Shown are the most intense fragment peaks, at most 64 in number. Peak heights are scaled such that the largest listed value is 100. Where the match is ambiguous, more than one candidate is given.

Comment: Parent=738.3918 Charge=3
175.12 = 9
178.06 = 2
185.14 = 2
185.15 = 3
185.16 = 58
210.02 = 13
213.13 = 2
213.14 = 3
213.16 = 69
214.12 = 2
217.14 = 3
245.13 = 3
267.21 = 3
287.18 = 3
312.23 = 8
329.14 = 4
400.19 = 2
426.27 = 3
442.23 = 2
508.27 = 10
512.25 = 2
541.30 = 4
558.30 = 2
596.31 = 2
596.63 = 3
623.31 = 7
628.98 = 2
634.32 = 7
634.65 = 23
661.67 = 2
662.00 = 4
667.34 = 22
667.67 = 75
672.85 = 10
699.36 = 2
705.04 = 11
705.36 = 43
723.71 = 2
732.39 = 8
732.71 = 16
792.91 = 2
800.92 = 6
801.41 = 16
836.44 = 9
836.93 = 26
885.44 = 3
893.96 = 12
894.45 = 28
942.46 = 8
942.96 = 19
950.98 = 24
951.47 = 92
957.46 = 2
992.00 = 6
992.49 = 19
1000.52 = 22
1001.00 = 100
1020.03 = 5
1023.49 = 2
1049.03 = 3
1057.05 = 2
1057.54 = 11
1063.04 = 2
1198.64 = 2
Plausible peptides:
1. VLVNDAQ(+0.98)KVTEGQQERLER: 0.90
Elemental formula: C92H157N29O34
Bonds covered: 11 of 18
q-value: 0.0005
Source protein: Transcription intermediary factor 1-beta (TRIM28, Q13263)
Neutral mass: 2212.154 Da
What each peak is:
| m/z | ion |
|---|---|
| 175.12 | y1 |
| 185.16 | a2 |
| 213.16 | b2 |
| 214.12 | int(VN) |
| 287.18 | y4++ |
| 312.23 | b3 |
| 329.14 | int(VND) |
| 426.27 | b4 |
| 508.27 | y8++ |
| 541.30 | b5 |
| 623.31 | y10++ |
| 634.65 | y16+++ |
| 667.67 | y17+++ |
| 672.85 | y11++ |
| 705.36 | y18+++ |
| 732.39 | prec-H2O+++ |
| 732.71 | prec-NH3+++ |
| 792.91 | y13-NH3++ |
| 801.41 | y13++ |
| 836.93 | y14++ |
| 885.44 | y15-H2O++ |
| 894.45 | y15++ |
| 942.46 | y16-H2O++ |
| 942.96 | y16-NH3++ |
| 951.47 | y16++ |
| 992.00 | y17-H2O++ |
| 992.49 | y17-NH3++ |
| 1001.00 | y17++ |
| 1020.03 | b18++ |
| 1049.03 | y18-NH3++ |
| 1057.54 | y18++ |
| 1198.64 | b11 |

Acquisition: Material from Homo sapiens was analysed. Conditions of this sample: strain: HEK293T; material: cells; genotype: FLAG-KAP1 overexpression. The protein sample was treated with trypsin for digestion. MS/MS on Q Exactive, fragmentation by HCD.